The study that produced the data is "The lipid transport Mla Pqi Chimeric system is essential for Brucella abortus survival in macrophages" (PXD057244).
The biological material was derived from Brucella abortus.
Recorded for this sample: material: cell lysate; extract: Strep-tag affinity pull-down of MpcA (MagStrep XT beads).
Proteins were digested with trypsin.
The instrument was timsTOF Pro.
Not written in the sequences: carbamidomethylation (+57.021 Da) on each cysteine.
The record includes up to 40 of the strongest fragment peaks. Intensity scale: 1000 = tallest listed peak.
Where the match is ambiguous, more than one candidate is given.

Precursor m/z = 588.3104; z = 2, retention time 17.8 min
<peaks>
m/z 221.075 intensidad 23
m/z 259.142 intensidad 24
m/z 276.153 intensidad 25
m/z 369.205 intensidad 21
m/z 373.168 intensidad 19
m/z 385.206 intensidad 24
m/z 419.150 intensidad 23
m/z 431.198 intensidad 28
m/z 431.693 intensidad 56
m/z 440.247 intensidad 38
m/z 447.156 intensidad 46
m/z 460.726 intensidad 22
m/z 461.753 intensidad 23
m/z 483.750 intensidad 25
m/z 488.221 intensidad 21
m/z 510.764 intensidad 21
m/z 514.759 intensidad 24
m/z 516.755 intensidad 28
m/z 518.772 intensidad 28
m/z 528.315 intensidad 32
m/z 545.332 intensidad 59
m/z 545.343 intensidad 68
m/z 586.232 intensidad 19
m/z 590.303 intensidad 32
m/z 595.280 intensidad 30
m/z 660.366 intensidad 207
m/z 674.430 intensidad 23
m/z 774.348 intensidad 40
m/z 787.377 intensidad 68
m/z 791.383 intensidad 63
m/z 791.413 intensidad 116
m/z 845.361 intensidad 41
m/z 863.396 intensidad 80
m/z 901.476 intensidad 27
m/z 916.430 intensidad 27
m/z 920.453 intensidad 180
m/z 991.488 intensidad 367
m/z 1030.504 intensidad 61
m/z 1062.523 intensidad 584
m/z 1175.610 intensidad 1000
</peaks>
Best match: IAAEMDRIEK
Certainty: confident
Alternative assignments: none
PTMs: none | Formula: C49H86N14O17S | Precursor mass error: +3.9 ppm | Bonds covered: 8 of 9 | Protein match: Valine--tRNA ligase (valS, Q57DG5) | Organism: Brucella abortus | Order not fixed by the main ion series: E9-K10
Ions assigned: 276.153 (y2); 385.206 (b4); 447.156 (int(AEMD)); 460.726 (y7^2+); 528.315 (y4-NH3); 545.343 (y4); 660.366 (y5); 787.377 (b7); 791.413 (y6); 920.453 (y7); 991.488 (y8); 1062.523 (y9); 1175.610 (parent)